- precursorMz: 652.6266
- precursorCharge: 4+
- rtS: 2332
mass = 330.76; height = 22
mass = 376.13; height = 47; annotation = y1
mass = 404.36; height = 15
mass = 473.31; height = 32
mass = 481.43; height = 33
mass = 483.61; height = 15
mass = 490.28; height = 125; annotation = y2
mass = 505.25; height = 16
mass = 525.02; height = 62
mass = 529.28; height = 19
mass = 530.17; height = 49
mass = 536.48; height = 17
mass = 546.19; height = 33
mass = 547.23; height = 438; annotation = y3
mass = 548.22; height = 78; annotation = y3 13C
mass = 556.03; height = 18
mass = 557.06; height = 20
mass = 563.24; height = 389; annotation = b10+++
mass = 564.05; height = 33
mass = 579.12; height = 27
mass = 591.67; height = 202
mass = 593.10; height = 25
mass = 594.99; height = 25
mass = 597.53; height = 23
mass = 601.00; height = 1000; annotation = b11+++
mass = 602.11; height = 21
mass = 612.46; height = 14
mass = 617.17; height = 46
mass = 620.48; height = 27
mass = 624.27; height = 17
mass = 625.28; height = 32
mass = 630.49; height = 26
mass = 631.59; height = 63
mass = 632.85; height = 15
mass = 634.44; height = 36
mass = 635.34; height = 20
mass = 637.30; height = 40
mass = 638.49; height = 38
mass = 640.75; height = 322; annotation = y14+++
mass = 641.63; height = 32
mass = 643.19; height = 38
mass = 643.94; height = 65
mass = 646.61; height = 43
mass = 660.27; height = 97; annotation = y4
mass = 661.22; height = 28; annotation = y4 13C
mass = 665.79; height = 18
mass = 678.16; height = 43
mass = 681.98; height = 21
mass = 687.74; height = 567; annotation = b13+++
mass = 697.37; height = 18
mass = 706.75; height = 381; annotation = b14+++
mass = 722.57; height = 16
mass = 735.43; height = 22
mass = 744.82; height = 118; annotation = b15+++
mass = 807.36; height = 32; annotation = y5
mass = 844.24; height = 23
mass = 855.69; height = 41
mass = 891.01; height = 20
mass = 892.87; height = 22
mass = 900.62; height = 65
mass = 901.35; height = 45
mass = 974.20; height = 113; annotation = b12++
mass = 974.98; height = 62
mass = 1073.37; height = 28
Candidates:
#1 (+229.16)-TK(+229.16)YDNLHLEDLFIGNK(+229.16) (99%)
Chemical formula: C111[13C]12H194N25[15N]3O33
Calculated monoisotopic mass: 2606.4677 Da
Error: +3.7 ppm
Share of listed intensity explained: 69%
From protein: Nucleoside diphosphate kinase homolog 7 (NME7, Q9Y5B8)
Location: 50-65
Measured neutral mass: 2606.477 Da
Order not shown by the fragments: T1-K2, Y3-D10

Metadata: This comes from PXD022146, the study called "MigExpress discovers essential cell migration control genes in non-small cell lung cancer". Species of origin: Homo sapiens. Proteolysis: trypsin. Acquired on Orbitrap Fusion Lumos with CID. Low-resolution MS/MS; allow 0.5 m/z on fragment masses.